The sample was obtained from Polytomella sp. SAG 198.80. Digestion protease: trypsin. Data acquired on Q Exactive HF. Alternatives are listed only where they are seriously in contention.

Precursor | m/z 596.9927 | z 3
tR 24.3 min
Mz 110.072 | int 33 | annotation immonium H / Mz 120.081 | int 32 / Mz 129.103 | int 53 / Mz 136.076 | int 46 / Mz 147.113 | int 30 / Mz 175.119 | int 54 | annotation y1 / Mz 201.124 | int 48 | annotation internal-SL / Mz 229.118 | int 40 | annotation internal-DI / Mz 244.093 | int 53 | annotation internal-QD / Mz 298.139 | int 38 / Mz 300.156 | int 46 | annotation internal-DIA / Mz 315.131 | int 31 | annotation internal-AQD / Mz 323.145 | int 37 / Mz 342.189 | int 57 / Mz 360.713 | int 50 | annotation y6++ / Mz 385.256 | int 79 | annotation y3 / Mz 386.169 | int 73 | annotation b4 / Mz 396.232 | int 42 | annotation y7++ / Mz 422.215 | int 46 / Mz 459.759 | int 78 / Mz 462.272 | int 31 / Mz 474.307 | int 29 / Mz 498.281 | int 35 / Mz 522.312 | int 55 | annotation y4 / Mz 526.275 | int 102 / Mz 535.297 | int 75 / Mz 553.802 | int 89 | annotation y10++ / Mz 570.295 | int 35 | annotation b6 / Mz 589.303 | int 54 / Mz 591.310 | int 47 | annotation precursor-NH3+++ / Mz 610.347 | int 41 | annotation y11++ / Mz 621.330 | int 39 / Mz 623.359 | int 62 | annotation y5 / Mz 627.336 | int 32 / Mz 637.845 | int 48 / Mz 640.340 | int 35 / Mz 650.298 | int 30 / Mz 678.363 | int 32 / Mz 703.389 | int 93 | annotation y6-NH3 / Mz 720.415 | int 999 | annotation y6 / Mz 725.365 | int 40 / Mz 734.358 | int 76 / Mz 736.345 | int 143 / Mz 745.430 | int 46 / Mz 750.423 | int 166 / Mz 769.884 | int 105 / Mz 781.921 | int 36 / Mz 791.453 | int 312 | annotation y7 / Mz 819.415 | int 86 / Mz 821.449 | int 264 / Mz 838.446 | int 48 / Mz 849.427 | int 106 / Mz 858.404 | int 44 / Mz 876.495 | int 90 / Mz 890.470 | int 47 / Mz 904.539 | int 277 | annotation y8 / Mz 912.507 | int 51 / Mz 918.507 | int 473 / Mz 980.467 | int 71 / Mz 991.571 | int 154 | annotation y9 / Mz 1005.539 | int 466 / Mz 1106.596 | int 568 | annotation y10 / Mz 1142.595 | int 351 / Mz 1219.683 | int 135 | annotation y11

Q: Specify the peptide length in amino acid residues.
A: It has 17 residues.

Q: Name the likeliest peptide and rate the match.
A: AAQDIALDSLAPTHPIR [0.99]

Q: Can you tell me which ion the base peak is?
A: That's y6 at m/z 720.415, in other words the last 6 residues (PTHPIR), charge 1+.